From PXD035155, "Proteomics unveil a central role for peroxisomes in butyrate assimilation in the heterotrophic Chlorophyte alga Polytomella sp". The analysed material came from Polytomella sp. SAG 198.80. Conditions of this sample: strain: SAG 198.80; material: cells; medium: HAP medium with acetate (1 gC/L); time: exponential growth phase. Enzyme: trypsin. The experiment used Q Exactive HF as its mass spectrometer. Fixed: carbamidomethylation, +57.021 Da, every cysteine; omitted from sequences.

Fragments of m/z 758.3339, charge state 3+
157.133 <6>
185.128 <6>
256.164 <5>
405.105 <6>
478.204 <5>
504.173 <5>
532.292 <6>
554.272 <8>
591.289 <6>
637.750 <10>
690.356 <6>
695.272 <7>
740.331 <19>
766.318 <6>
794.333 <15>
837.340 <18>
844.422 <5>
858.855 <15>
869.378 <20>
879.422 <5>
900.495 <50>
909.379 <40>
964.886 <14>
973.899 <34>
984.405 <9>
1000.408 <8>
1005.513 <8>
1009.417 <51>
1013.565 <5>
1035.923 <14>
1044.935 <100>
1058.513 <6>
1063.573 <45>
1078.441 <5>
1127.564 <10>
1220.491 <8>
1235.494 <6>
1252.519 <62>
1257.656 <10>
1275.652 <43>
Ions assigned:
a2 157.133
b2 185.128
b3 256.164
y4 554.272
y12(2+) 695.272
y6 740.331
y14(2+) 794.333
y15(2+) 858.855
y7 869.378
y16(2+) 909.379
y17-H2O(2+) 964.886
y17(2+) 973.899
y8 984.405
y18-H2O(2+) 1000.408
y18(2+) 1009.417
y19-H2O(2+) 1035.923
y19(2+) 1044.935
y11-NH3 1235.494
y11 1252.519
Call: ALAAETEVVDGPNDEGEMFTR, carrying a sodium ion in place of a proton (+21.982 Da) at an undetermined site
Probability: 0.90
From protein: Cytochrome c domain-containing protein (PPAR00522_LOCUS13016, A0A7S0V9L0)